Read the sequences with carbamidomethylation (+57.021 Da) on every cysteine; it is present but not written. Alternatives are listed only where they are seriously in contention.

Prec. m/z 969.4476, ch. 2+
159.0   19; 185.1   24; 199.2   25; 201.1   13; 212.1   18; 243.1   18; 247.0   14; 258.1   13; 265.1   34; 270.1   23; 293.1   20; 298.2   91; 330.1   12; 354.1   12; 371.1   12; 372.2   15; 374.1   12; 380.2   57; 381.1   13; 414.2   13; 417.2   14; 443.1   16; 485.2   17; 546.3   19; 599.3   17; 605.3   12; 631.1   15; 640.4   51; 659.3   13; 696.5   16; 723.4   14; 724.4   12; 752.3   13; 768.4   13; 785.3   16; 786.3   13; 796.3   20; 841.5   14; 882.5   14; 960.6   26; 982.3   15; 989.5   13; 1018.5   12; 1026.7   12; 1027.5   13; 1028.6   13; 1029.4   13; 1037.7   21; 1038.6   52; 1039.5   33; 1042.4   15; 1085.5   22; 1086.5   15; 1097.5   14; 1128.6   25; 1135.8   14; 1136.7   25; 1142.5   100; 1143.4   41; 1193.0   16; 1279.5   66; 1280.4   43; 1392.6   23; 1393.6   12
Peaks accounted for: 185.1 y1, 298.2 y2, 599.3 y5, 785.3 y6, 1085.5 y9, 1142.5 y10, 1279.5 y11, 640.4 y11^2, 1392.6 y12, 882.5 y15^2, 417.2 b4, 546.3 b5, 659.3 b6, 796.3 b7, 270.1 b3-18, 768.4 a7 or y6-17, 960.6 p-18^2, 159.0 imm(W), 1086.5 y9 M+1, 1143.4 y10 M+1, 1280.4 y11 M+1, 1393.6 y12 M+1
Best hit: SSLEELHGDANWGEDLR(+10.01)
Assignment confidence: very strong
Close rivals: -
Calculated mass: 1936.8791 Da | Backbone bonds with an ion: 10 of 16 | From protein: SUN domain-containing protein 2 (SUN2, Q9UH99) | Order not shown by the fragments: L3-E4, D9-N11, G13-D15

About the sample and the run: Sample species: Homo sapiens. Instrument = Orbitrap Fusion. Low-resolution MS/MS; allow 0.5 m/z on fragment masses.